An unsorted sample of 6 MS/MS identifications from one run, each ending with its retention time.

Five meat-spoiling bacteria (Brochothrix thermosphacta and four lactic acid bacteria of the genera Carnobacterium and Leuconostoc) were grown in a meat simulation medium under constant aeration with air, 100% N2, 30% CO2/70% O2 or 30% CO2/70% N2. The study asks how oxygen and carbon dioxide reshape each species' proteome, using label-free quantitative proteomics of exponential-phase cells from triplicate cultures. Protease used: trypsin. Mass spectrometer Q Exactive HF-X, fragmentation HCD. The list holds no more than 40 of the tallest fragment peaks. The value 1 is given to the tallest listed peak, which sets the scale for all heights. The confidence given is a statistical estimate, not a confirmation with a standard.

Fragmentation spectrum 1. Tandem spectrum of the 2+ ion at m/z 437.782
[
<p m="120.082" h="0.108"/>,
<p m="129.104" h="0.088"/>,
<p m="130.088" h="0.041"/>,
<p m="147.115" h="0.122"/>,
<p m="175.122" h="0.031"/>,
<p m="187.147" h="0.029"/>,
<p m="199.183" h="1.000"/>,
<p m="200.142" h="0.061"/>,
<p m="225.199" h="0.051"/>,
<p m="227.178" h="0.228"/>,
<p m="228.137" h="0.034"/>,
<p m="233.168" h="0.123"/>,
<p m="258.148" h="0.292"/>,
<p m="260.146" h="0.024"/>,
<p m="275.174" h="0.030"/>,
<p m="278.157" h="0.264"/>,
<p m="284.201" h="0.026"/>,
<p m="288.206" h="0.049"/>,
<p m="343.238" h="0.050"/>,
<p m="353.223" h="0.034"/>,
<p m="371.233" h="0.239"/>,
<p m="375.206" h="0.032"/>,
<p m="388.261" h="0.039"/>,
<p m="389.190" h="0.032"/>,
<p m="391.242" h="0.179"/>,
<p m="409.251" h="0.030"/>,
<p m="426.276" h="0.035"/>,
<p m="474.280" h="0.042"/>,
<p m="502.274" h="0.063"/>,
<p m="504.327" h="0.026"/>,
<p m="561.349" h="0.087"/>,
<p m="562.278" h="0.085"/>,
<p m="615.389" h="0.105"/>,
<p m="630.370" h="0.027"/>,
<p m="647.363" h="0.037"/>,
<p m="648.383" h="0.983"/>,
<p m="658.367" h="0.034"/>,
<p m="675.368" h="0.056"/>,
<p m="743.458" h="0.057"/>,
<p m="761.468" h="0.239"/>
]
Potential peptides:
1) LLSGILMK	0.99
Peak labels:
[
<p m="120.082" h="0.108"/> none,
<p m="129.104" h="0.088"/> y1-H2O+,
<p m="130.088" h="0.041"/> y1-NH3+,
<p m="147.115" h="0.122"/> y1+,
<p m="175.122" h="0.031"/> none,
<p m="187.147" h="0.029"/> none,
<p m="199.183" h="1.000"/> a2+,
<p m="200.142" h="0.061"/> none,
<p m="225.199" h="0.051"/> none,
<p m="227.178" h="0.228"/> b2+,
<p m="228.137" h="0.034"/> none,
<p m="233.168" h="0.123"/> none,
<p m="258.148" h="0.292"/> LSG internal,
<p m="260.146" h="0.024"/> y2-H2O+,
<p m="275.174" h="0.030"/> none,
<p m="278.157" h="0.264"/> y2+,
<p m="284.201" h="0.026"/> GIL internal,
<p m="288.206" h="0.049"/> none,
<p m="343.238" h="0.050"/> a4+,
<p m="353.223" h="0.034"/> b4-H2O+,
<p m="371.233" h="0.239"/> b4+,
<p m="375.206" h="0.032"/> none,
<p m="388.261" h="0.039"/> none,
<p m="389.190" h="0.032"/> none,
<p m="391.242" h="0.179"/> y3+,
<p m="409.251" h="0.030"/> none,
<p m="426.276" h="0.035"/> none,
<p m="474.280" h="0.042"/> none,
<p m="502.274" h="0.063"/> none,
<p m="504.327" h="0.026"/> y4+,
<p m="561.349" h="0.087"/> y5+,
<p m="562.278" h="0.085"/> none,
<p m="615.389" h="0.105"/> none,
<p m="630.370" h="0.027"/> y6-H2O+,
<p m="647.363" h="0.037"/> none,
<p m="648.383" h="0.983"/> y6+,
<p m="658.367" h="0.034"/> none,
<p m="675.368" h="0.056"/> none,
<p m="743.458" h="0.057"/> y7-H2O+,
<p m="761.468" h="0.239"/> y7+
]
Eluted at 50.8 min

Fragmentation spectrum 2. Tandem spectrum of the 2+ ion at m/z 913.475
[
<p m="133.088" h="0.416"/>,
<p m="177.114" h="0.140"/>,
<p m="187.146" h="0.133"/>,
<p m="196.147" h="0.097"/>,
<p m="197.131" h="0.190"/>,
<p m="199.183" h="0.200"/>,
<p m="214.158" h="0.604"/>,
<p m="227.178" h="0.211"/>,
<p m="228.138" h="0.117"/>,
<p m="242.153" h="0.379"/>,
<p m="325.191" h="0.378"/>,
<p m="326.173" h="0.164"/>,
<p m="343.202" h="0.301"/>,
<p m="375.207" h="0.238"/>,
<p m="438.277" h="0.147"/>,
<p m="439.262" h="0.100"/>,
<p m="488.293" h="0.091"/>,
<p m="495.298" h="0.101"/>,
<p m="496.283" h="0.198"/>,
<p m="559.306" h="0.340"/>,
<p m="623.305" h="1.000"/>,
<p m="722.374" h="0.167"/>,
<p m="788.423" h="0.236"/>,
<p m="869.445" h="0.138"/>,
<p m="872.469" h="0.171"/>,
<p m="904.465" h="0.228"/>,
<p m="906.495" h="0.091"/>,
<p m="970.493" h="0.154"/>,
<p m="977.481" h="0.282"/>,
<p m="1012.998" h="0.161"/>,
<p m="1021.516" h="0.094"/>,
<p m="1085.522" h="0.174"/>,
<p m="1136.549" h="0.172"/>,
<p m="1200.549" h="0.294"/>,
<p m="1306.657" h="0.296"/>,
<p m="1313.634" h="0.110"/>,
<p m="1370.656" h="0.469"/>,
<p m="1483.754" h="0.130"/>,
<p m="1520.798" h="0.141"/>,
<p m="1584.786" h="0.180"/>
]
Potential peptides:
1) QITIGLDDTFVPM[+15.9949]GFR	0.99
Peak labels:
[
<p m="133.088" h="0.416"/> none,
<p m="177.114" h="0.140"/> none,
<p m="187.146" h="0.133"/> none,
<p m="196.147" h="0.097"/> none,
<p m="197.131" h="0.190"/> VP internal,
<p m="199.183" h="0.200"/> none,
<p m="214.158" h="0.604"/> a2+,
<p m="227.178" h="0.211"/> none,
<p m="228.138" h="0.117"/> none,
<p m="242.153" h="0.379"/> b2+,
<p m="325.191" h="0.378"/> b3-H2O+,
<p m="326.173" h="0.164"/> b3-NH3+,
<p m="343.202" h="0.301"/> b3+,
<p m="375.207" h="0.238"/> none,
<p m="438.277" h="0.147"/> b4-H2O+,
<p m="439.262" h="0.100"/> b4-NH3+,
<p m="488.293" h="0.091"/> none,
<p m="495.298" h="0.101"/> b5-H2O+,
<p m="496.283" h="0.198"/> b5-NH3+,
<p m="559.306" h="0.340"/> y5-CH4SO+,
<p m="623.305" h="1.000"/> y5+,
<p m="722.374" h="0.167"/> y6+,
<p m="788.423" h="0.236"/> none,
<p m="869.445" h="0.138"/> y7+,
<p m="872.469" h="0.171"/> none,
<p m="904.465" h="0.228"/> precursor-H2O++,
<p m="906.495" h="0.091"/> y8-CH4SO+,
<p m="970.493" h="0.154"/> y8+,
<p m="977.481" h="0.282"/> none,
<p m="1012.998" h="0.161"/> none,
<p m="1021.516" h="0.094"/> y9-CH4SO+,
<p m="1085.522" h="0.174"/> y9+,
<p m="1136.549" h="0.172"/> y10-CH4SO+,
<p m="1200.549" h="0.294"/> y10+,
<p m="1306.657" h="0.296"/> y12-CH4SO+,
<p m="1313.634" h="0.110"/> y11+,
<p m="1370.656" h="0.469"/> y12+,
<p m="1483.754" h="0.130"/> y13+,
<p m="1520.798" h="0.141"/> y14-CH4SO+,
<p m="1584.786" h="0.180"/> y14+
]
Eluted at 59.2 min

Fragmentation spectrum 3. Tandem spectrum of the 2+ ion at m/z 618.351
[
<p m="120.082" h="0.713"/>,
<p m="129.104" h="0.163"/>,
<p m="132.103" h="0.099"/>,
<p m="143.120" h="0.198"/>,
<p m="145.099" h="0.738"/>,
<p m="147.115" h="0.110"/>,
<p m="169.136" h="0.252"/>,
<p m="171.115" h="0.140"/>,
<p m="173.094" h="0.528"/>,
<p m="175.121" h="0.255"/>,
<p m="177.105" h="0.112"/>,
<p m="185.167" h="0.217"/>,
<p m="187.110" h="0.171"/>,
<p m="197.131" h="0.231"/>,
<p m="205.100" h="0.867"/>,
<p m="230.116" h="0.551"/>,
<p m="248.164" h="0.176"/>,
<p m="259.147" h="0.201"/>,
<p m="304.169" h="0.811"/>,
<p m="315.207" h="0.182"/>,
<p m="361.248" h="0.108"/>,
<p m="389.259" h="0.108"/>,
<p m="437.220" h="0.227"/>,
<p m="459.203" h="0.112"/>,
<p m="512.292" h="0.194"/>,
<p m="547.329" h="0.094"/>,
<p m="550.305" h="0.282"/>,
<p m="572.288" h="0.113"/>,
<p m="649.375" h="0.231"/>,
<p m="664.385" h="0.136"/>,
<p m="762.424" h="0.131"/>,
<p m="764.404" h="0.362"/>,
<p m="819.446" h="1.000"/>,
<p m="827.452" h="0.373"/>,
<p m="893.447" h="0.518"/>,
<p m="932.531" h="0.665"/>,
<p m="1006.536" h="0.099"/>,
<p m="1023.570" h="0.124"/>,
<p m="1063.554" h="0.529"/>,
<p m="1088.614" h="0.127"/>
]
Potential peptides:
1) FGVIGTNWITK	0.99
Peak labels:
[
<p m="120.082" h="0.713"/> imm F,
<p m="129.104" h="0.163"/> y1-H2O+,
<p m="132.103" h="0.099"/> none,
<p m="143.120" h="0.198"/> IG-CO internal,
<p m="145.099" h="0.738"/> none,
<p m="147.115" h="0.110"/> y1+,
<p m="169.136" h="0.252"/> none,
<p m="171.115" h="0.140"/> IG internal,
<p m="173.094" h="0.528"/> none,
<p m="175.121" h="0.255"/> none,
<p m="177.105" h="0.112"/> a2+,
<p m="185.167" h="0.217"/> none,
<p m="187.110" h="0.171"/> none,
<p m="197.131" h="0.231"/> none,
<p m="205.100" h="0.867"/> b2+,
<p m="230.116" h="0.551"/> none,
<p m="248.164" h="0.176"/> y2+,
<p m="259.147" h="0.201"/> none,
<p m="304.169" h="0.811"/> b3+,
<p m="315.207" h="0.182"/> none,
<p m="361.248" h="0.108"/> y3+,
<p m="389.259" h="0.108"/> none,
<p m="437.220" h="0.227"/> none,
<p m="459.203" h="0.112"/> GTNW internal,
<p m="512.292" h="0.194"/> none,
<p m="547.329" h="0.094"/> y4+,
<p m="550.305" h="0.282"/> none,
<p m="572.288" h="0.113"/> none,
<p m="649.375" h="0.231"/> none,
<p m="664.385" h="0.136"/> none,
<p m="762.424" h="0.131"/> y6+,
<p m="764.404" h="0.362"/> none,
<p m="819.446" h="1.000"/> y7+,
<p m="827.452" h="0.373"/> none,
<p m="893.447" h="0.518"/> none,
<p m="932.531" h="0.665"/> y8+,
<p m="1006.536" h="0.099"/> none,
<p m="1023.570" h="0.124"/> none,
<p m="1063.554" h="0.529"/> none,
<p m="1088.614" h="0.127"/> y10+
]
Another precursor seems to contribute: TAGLEDVIFDR (2+, m/z 618.32): 173.094 b2+ | 175.121 y1+ | 230.116 b3+ | 437.220 y3+ | 550.305 y4+ | 649.375 y5+ | 764.404 y6+ | 893.447 y7+ | 1006.536 y8+ | 1063.554 y9+
Eluted at 55.2 min

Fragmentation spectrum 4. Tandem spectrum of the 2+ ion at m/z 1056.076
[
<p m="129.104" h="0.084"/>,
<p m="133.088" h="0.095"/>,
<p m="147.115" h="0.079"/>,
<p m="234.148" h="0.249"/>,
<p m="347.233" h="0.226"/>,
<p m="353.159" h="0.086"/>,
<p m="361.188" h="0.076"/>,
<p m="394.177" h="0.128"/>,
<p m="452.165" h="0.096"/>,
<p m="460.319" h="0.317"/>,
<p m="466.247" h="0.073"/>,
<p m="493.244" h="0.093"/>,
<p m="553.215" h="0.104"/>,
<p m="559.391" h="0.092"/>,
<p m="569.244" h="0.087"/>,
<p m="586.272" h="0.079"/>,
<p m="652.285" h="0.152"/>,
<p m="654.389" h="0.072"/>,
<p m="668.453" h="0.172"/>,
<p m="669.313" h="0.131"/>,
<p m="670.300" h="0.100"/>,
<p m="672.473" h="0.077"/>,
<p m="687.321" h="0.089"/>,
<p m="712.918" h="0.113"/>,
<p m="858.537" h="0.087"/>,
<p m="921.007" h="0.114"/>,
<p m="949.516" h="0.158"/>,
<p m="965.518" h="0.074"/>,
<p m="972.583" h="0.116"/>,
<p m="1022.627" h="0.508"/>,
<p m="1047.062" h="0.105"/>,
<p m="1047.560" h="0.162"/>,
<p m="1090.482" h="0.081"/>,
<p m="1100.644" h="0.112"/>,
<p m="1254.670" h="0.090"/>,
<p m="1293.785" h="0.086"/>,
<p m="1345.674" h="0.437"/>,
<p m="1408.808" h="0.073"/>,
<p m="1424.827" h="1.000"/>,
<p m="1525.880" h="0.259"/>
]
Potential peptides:
1) VNGPSMTPNLQNGELVLLSK	0.99
Peak labels:
[
<p m="129.104" h="0.084"/> y1-H2O+,
<p m="133.088" h="0.095"/> none,
<p m="147.115" h="0.079"/> y1+,
<p m="234.148" h="0.249"/> y2+,
<p m="347.233" h="0.226"/> y3+,
<p m="353.159" h="0.086"/> none,
<p m="361.188" h="0.076"/> none,
<p m="394.177" h="0.128"/> none,
<p m="452.165" h="0.096"/> none,
<p m="460.319" h="0.317"/> y4+,
<p m="466.247" h="0.073"/> none,
<p m="493.244" h="0.093"/> none,
<p m="553.215" h="0.104"/> none,
<p m="559.391" h="0.092"/> y5+,
<p m="569.244" h="0.087"/> b6-NH3+,
<p m="586.272" h="0.079"/> b6+,
<p m="652.285" h="0.152"/> none,
<p m="654.389" h="0.072"/> none,
<p m="668.453" h="0.172"/> none,
<p m="669.313" h="0.131"/> b7-H2O+,
<p m="670.300" h="0.100"/> b7-NH3+,
<p m="672.473" h="0.077"/> y6+,
<p m="687.321" h="0.089"/> b7+,
<p m="712.918" h="0.113"/> y13++,
<p m="858.537" h="0.087"/> y8+,
<p m="921.007" h="0.114"/> y17++,
<p m="949.516" h="0.158"/> y18++,
<p m="965.518" h="0.074"/> none,
<p m="972.583" h="0.116"/> y9+,
<p m="1022.627" h="0.508"/> none,
<p m="1047.062" h="0.105"/> precursor-H2O++,
<p m="1047.560" h="0.162"/> precursor-NH3++,
<p m="1090.482" h="0.081"/> none,
<p m="1100.644" h="0.112"/> y10+,
<p m="1254.670" h="0.090"/> none,
<p m="1293.785" h="0.086"/> none,
<p m="1345.674" h="0.437"/> none,
<p m="1408.808" h="0.073"/> none,
<p m="1424.827" h="1.000"/> y13+,
<p m="1525.880" h="0.259"/> y14+
]
Eluted at 56.1 min

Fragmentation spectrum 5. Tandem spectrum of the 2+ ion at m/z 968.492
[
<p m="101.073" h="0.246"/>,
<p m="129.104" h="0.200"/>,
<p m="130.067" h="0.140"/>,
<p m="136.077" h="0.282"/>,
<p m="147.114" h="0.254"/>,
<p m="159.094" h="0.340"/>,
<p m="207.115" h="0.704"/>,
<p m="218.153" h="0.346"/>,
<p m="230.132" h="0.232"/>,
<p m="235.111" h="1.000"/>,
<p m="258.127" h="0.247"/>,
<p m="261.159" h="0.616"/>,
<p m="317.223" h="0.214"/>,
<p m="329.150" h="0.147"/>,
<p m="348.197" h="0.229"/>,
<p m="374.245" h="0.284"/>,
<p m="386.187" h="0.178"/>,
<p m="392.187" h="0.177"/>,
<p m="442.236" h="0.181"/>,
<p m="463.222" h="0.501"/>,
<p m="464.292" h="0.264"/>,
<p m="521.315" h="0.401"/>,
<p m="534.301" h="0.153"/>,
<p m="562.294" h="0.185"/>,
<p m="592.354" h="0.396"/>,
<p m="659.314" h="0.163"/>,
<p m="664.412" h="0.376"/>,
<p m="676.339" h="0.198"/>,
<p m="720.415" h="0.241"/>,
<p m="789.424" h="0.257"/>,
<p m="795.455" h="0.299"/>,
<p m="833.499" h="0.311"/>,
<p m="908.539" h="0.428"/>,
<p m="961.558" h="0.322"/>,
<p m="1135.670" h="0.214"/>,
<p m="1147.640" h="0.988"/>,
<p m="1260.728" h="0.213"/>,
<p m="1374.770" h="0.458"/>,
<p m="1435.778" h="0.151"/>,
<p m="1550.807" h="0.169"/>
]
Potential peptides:
1) WAQDGNENILMSLFVAK	0.90
Peak labels:
[
<p m="101.073" h="0.246"/> imm Q,
<p m="129.104" h="0.200"/> y1-H2O+,
<p m="130.067" h="0.140"/> none,
<p m="136.077" h="0.282"/> none,
<p m="147.114" h="0.254"/> y1+,
<p m="159.094" h="0.340"/> imm W,
<p m="207.115" h="0.704"/> none,
<p m="218.153" h="0.346"/> y2+,
<p m="230.132" h="0.232"/> a2+,
<p m="235.111" h="1.000"/> none,
<p m="258.127" h="0.247"/> b2+,
<p m="261.159" h="0.616"/> none,
<p m="317.223" h="0.214"/> y3+,
<p m="329.150" h="0.147"/> none,
<p m="348.197" h="0.229"/> SLF internal,
<p m="374.245" h="0.284"/> none,
<p m="386.187" h="0.178"/> b3+,
<p m="392.187" h="0.177"/> none,
<p m="442.236" h="0.181"/> none,
<p m="463.222" h="0.501"/> none,
<p m="464.292" h="0.264"/> y4+,
<p m="521.315" h="0.401"/> none,
<p m="534.301" h="0.153"/> none,
<p m="562.294" h="0.185"/> none,
<p m="592.354" h="0.396"/> none,
<p m="659.314" h="0.163"/> none,
<p m="664.412" h="0.376"/> y6+,
<p m="676.339" h="0.198"/> none,
<p m="720.415" h="0.241"/> none,
<p m="789.424" h="0.257"/> none,
<p m="795.455" h="0.299"/> y7+,
<p m="833.499" h="0.311"/> none,
<p m="908.539" h="0.428"/> y8+,
<p m="961.558" h="0.322"/> none,
<p m="1135.670" h="0.214"/> y10+,
<p m="1147.640" h="0.988"/> none,
<p m="1260.728" h="0.213"/> none,
<p m="1374.770" h="0.458"/> none,
<p m="1435.778" h="0.151"/> y13+,
<p m="1550.807" h="0.169"/> y14+
]
Eluted at 66.3 min

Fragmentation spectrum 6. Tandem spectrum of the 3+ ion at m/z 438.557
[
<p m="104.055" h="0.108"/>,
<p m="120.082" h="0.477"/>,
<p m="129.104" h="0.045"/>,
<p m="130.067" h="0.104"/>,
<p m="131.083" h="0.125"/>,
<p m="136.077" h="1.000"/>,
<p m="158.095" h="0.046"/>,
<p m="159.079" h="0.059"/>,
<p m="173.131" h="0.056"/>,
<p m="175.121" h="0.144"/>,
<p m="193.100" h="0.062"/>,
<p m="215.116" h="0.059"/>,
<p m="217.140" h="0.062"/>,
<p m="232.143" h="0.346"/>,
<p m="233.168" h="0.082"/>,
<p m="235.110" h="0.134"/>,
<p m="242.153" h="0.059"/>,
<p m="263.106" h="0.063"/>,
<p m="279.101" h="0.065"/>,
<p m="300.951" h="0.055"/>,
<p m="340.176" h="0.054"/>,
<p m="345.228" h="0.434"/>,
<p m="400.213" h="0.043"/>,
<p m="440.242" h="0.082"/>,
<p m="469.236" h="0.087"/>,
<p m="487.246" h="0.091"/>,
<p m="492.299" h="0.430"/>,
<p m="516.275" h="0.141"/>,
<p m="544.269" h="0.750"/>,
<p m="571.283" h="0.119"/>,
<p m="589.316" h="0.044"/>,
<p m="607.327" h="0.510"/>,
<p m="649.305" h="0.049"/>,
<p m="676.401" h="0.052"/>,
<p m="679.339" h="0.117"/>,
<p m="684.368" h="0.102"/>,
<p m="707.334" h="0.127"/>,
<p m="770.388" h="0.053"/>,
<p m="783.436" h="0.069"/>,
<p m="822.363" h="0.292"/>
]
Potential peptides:
1) RGWSGYDFLGR	0.99
Peak labels:
[
<p m="104.055" h="0.108"/> none,
<p m="120.082" h="0.477"/> imm F,
<p m="129.104" h="0.045"/> none,
<p m="130.067" h="0.104"/> none,
<p m="131.083" h="0.125"/> none,
<p m="136.077" h="1.000"/> imm Y,
<p m="158.095" h="0.046"/> y1-NH3+,
<p m="159.079" h="0.059"/> none,
<p m="173.131" h="0.056"/> none,
<p m="175.121" h="0.144"/> y1+,
<p m="193.100" h="0.062"/> none,
<p m="215.116" h="0.059"/> y2-NH3+,
<p m="217.140" h="0.062"/> none,
<p m="232.143" h="0.346"/> y2+,
<p m="233.168" h="0.082"/> none,
<p m="235.110" h="0.134"/> DF-CO internal,
<p m="242.153" h="0.059"/> none,
<p m="263.106" h="0.063"/> DF internal,
<p m="279.101" h="0.065"/> YD internal,
<p m="300.951" h="0.055"/> none,
<p m="340.176" h="0.054"/> none,
<p m="345.228" h="0.434"/> y3+,
<p m="400.213" h="0.043"/> b3+,
<p m="440.242" h="0.082"/> none,
<p m="469.236" h="0.087"/> b4-H2O+,
<p m="487.246" h="0.091"/> b4+,
<p m="492.299" h="0.430"/> y4+,
<p m="516.275" h="0.141"/> a5+,
<p m="544.269" h="0.750"/> b5+,
<p m="571.283" h="0.119"/> none,
<p m="589.316" h="0.044"/> y5-H2O+,
<p m="607.327" h="0.510"/> y5+,
<p m="649.305" h="0.049"/> none,
<p m="676.401" h="0.052"/> none,
<p m="679.339" h="0.117"/> a6+,
<p m="684.368" h="0.102"/> none,
<p m="707.334" h="0.127"/> b6+,
<p m="770.388" h="0.053"/> y6+,
<p m="783.436" h="0.069"/> none,
<p m="822.363" h="0.292"/> b7+
]
Eluted at 48.6 min